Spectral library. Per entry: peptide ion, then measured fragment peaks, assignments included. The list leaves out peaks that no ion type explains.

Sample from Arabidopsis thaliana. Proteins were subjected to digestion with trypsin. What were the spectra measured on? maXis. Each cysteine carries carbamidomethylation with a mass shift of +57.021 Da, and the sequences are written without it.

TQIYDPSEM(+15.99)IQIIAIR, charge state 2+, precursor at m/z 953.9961
230.113 50 b(2)
343.197 56 b(3)
359.237 18 y(3)
472.325 26 y(4)
506.263 23 b(4)
621.286 45 b(5)
1189.651 19 y(10)
1286.709 100 y(11)
1322.591 14 b(11)
1435.675 23 b(12)
1564.801 66 y(13)
Probability: 99%